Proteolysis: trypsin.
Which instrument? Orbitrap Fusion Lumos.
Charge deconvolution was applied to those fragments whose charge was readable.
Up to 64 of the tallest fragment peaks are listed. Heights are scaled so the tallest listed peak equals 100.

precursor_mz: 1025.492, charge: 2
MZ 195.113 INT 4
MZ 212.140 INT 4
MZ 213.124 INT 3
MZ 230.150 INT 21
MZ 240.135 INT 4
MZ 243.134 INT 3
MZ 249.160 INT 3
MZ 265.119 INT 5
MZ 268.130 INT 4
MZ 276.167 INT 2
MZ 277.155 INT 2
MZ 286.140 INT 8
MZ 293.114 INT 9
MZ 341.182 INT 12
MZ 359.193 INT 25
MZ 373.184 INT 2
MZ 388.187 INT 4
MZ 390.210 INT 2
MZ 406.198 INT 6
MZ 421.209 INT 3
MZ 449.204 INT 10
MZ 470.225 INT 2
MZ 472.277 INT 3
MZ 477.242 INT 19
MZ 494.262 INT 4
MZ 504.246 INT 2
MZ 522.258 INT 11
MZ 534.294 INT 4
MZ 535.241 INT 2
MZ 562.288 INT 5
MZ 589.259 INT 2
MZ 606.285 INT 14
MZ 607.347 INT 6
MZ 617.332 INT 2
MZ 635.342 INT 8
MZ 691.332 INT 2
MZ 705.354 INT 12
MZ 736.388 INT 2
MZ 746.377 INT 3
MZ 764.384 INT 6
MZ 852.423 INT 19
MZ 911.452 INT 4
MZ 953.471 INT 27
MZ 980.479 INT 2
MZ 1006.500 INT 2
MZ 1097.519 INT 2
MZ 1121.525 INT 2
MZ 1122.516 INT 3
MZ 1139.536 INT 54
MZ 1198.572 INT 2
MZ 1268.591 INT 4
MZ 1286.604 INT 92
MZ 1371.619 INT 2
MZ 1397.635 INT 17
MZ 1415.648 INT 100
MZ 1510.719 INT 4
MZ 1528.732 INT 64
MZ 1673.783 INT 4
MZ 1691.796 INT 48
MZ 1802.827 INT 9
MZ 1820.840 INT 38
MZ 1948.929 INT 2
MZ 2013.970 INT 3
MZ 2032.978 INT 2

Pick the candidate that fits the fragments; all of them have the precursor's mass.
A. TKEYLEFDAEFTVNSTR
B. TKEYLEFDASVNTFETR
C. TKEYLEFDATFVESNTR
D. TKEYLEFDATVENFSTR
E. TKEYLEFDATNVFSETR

The answer is C. The counts of b and y ions that match are 17 for A, 18 for B, 22 for C, 19 for D and 19 for E.

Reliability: high
Peaks accounted for:
| m/z | ion |
|---|---|
| 212.14 | b2-H2O |
| 213.12 | b2-NH3 |
| 230.15 | b2 |
| 243.13 | LE internal |
| 249.16 | YL-CO internal |
| 265.12 | EY-CO internal |
| 276.17 | y2 |
| 277.16 | YL internal |
| 293.11 | EY internal |
| 341.18 | b3-H2O |
| 359.19 | b3 |
| 373.18 | y3-NH3 |
| 388.19 | EYL-H2O internal |
| 390.21 | y3 |
| 406.20 | EYL internal |
| 421.21 | KEY internal |
| 477.24 | y4 |
| 494.26 | a4 |
| 504.25 | b4-H2O |
| 522.26 | b4 |
| 534.29 | KEYL internal |
| 535.24 | EYLE internal |
| 589.26 | y5-NH3 |
| 606.29 | y5 |
| 607.35 | a5 |
| 617.33 | b5-H2O |
| 635.34 | b5 |
| 705.35 | y6 |
| 736.39 | a6 |
| 746.38 | b6-H2O |
| 764.38 | b6 |
| 852.42 | y7 |
| 911.45 | b7 |
| 953.47 | y8 |
| 1006.50 | y9-H2O |
| 1097.52 | b9 |
| 1121.53 | y10-H2O |
| 1122.52 | y10-NH3 |
| 1139.54 | y10 |
| 1198.57 | b10 |
| 1268.59 | y11-H2O |
| 1286.60 | y11 |
| 1397.64 | y12-H2O |
| 1415.65 | y12 |
| 1510.72 | y13-H2O |
| 1528.73 | y13 |
| 1673.78 | y14-H2O |
| 1691.80 | y14 |
| 1802.83 | y15-H2O |
| 1820.84 | y15 |
| 1948.93 | y16 |